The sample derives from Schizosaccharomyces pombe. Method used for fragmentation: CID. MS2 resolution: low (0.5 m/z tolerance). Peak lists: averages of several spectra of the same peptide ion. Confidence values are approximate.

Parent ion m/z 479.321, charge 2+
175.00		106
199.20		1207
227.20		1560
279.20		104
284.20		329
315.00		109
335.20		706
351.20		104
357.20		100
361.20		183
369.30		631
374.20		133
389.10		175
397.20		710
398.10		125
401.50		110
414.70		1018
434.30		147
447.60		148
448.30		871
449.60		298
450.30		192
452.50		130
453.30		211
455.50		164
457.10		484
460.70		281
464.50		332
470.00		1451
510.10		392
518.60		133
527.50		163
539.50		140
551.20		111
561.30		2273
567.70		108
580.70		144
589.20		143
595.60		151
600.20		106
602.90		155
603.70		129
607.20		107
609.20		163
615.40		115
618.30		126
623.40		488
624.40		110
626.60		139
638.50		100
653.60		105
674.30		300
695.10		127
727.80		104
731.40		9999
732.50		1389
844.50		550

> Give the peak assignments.
m/z 199.20: a2
m/z 227.20: b2
m/z 284.20: b3
m/z 335.20: y3
m/z 369.30: a4
m/z 397.20: b4
m/z 398.10: b4 isotope
m/z 448.30: y4
m/z 470.00: precursor-H2O++
m/z 561.30: y5
m/z 623.40: b6
m/z 624.40: b6 isotope
m/z 674.30: y6
m/z 731.40: y7
m/z 732.50: y7 isotope
m/z 844.50: y8

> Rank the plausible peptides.
#1 ILGIILSTK: 0.99